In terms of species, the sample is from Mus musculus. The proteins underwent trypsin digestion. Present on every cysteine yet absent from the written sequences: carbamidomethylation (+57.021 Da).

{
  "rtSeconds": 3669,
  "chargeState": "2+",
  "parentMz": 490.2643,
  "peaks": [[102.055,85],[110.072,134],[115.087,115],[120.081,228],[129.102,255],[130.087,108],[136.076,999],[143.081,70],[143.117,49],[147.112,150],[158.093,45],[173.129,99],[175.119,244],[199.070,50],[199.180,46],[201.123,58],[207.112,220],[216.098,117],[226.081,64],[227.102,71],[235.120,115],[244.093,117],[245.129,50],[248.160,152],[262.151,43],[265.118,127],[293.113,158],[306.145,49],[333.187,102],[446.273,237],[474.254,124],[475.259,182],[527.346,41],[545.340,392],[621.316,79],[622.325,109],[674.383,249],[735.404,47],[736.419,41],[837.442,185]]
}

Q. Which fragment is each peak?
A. y1 = 175.119 | y2 = 262.151 | y3 = 333.187 | y4 = 446.273 | y5 = 545.340 | y6 = 674.383 | y7 = 837.442 | b2 = 143.081 | b3 = 306.145 | y1-NH3 = 158.093 | y2-NH3 = 245.129 | a2 = 115.087 | internal YE-CO = 265.118 | internal YE = 293.113 | imm(E) = 102.055 | imm(Y) = 136.076

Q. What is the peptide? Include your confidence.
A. AAYEVLASR [0.99]